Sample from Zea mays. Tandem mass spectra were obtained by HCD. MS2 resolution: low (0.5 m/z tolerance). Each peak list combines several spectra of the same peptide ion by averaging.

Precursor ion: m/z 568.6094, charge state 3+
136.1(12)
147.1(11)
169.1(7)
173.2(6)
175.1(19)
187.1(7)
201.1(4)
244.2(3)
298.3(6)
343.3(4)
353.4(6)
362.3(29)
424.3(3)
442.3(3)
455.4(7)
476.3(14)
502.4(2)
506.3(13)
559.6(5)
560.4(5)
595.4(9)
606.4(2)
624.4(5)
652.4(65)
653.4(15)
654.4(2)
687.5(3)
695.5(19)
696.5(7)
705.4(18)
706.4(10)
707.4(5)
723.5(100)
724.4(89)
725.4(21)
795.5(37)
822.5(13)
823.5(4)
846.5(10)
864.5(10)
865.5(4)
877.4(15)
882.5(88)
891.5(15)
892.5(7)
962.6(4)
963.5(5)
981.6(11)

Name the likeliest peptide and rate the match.
HDGITAGAVSAFTDWR
Certainty: secure

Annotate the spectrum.
175.1: y1, 298.3: b6^2, 343.3: y2-H2O, 353.4: b8-H2O^2, 362.3: b8^2, 455.4: b10^2, 476.3: y3, 506.3: b5-H2O, 595.4: b6, 624.4: a7, 652.4: b7, 653.4: b7 13C, 695.5: a8, 705.4: b8-H2O, 723.5: b8, 724.4: y5, 725.4: y5 13C, 795.5: y6, 822.5: b9, 823.5: b9 13C, 864.5: y7-H2O, 882.5: y7, 891.5: b10-H2O, 892.5: b10-H2O 13C, 962.6: b11-H2O, 963.5: y8-H2O, 981.6: y8

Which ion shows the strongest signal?
The peak at m/z 723.5 is b8: the first 8 residues (HDGITAGA), charge 1+.